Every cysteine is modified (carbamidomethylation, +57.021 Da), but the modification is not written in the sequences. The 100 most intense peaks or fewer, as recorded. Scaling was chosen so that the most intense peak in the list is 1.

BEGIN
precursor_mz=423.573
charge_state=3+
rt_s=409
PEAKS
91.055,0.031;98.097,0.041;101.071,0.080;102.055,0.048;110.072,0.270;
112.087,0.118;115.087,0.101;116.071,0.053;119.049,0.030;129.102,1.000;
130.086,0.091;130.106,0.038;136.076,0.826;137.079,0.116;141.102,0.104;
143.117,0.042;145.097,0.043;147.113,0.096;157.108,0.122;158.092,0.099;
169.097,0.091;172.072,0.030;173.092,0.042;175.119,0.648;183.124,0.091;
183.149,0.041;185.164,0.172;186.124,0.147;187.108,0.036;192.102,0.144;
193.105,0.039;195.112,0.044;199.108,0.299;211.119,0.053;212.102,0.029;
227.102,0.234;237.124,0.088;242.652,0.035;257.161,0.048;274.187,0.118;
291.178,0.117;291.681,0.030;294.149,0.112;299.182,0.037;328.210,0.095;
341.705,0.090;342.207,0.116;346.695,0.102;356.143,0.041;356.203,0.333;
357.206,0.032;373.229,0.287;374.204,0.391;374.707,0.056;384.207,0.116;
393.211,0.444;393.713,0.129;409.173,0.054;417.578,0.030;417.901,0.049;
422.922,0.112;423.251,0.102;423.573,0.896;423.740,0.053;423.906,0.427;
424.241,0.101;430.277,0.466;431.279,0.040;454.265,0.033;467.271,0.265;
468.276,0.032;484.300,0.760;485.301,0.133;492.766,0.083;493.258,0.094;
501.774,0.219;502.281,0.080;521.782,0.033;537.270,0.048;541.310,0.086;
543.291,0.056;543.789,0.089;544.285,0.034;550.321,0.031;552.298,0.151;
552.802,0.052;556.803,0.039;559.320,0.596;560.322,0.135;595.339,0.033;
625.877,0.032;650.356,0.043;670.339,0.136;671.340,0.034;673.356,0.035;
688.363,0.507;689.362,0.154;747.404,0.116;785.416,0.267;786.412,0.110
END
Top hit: RAAGKPEEGVVR
Confidence in the match: 99%
Modified residues: none; Chemical formula: C53H93N19O17; Calculated mass: 1267.6997 Da; Intensity explained: 55%; Bonds covered: 9 of 11; Protein match: histidine kinase (MXAN_6964, Q1CWZ4); Precursor neutral mass: 1267.697 Da
Peak identities:
175.119 → y1 +R
274.187 → y2 +V
430.277 → y4 +GV
559.320 → y5 +E
688.363 → y6 +E
785.416 → y7 +P
393.211 → y7^2
556.803 → y11^2
299.182 → b3 +RAA
356.203 → b4 +G
484.300 → b5 +K
242.652 → b5^2
291.178 → b6^2 +P
157.108 → y1-H2O
158.092 → y1-NH3
257.161 → y2-NH3
541.310 → y5-H2O
384.207 → y7-H2O^2
211.119 → b2-NH3
467.271 → b5-NH3
346.695 → b7-H2O^2
328.210 → a4
417.901 → p-NH3^3
423.573 → p^3
186.124 → GK internal
199.108 → PE-CO internal
227.102 → PE internal
356.143 → PEE internal
102.055 → imm E
112.087 → imm R-NH3
291.681 → b6^2+i
357.206 → b4+i
393.713 → y7^2+i
423.906 → p^3+i
424.241 → p^3+2i
431.279 → y4+i
468.276 → b5-NH3+i
485.301 → b5+i
560.322 → y5+i
689.362 → y6+i
Likely also present: VPLKDM[Oxidation]K, 2+, precursor 423.74. Ions: y1 147.113, y2 294.149, y3 409.173, y4 537.270, y5 650.356, y6 747.404

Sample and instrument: The sample was sourced from Myxococcus xanthus DK 1622. Sample conditions: strain: DK1622 derivative. Protein digestion was performed with trypsin. Mass spectrometer used: Q Exactive.